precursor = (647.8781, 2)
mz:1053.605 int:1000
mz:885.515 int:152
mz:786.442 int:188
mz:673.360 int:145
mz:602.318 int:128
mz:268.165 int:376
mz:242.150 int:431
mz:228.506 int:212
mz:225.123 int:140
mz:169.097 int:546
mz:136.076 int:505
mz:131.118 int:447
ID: LQPAVLAALEGRG
ID confidence: very likely
Alternative assignments: none in contention
Chemical formula: C57H99N17O17; Calculated mass: 1293.7405 Da; Explained intensity: 73%; Protein: SWIM zinc finger family protein (CCNA_03596, A0A0H3CC00); Position in protein: 123-135; Species: Caulobacter vibrioides; Measured neutral mass: 1293.742 Da
Peak assignments:
  169.097 int PA
  225.123 b(2)-NH3
  242.150 b(2)
  268.165 int PAV
  602.318 y(6)
  673.360 y(7)
  786.442 y(8)
  885.515 y(9)
  1053.605 y(11)

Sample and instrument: Biological source: Caulobacter vibrioides. Recorded for this sample: strain: NA1000 derivative; material: cells; extract: anti-FLAG co-immunoprecipitation after formaldehyde crosslinking. The peptides come from proteins digested with trypsin. Tandem mass spectra were obtained on Q Exactive Plus by means of HCD fragmentation.